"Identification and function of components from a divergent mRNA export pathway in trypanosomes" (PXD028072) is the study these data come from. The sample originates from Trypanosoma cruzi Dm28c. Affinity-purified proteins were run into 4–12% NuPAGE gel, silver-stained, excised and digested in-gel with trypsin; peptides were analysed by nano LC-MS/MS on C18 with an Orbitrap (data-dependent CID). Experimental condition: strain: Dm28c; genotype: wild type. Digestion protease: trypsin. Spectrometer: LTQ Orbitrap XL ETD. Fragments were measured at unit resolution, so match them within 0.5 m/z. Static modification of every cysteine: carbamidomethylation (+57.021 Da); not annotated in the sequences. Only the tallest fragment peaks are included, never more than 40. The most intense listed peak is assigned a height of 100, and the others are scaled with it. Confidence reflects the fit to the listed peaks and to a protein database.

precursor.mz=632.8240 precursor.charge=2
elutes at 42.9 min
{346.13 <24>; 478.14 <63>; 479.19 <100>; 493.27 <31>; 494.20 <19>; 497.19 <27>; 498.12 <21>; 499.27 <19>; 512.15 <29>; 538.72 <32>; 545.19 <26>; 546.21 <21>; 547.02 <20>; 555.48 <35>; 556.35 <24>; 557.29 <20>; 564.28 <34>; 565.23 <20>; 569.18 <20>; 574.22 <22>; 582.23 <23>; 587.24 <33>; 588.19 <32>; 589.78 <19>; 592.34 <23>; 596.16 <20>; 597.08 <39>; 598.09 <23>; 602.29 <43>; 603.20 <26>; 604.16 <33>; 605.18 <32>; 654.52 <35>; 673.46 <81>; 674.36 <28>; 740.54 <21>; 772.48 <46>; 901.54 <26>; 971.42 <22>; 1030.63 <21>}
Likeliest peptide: FSEEVANIVEK
Assignment confidence: near certain
PTMs: none
Calculated monoisotopic mass: 1263.6347 Da
Error: -1.0 ppm
Protein: AAA+ ATPase domain-containing protein (TCDM_04102, V5DIG4)
Location: 1456-1466
Neutral mass: 1263.633 Da
Residues whose order the peaks leave open: F1-S2, N7-K11
Fragment ions: b3-H2O (346.13) | b4 (493.27) | b5-H2O (574.22) | b5 (592.34) | y5 (602.29) | y6 (673.46) | y6 13C (674.36) | y7 (772.48) | y8 (901.54) | y9 (1030.63)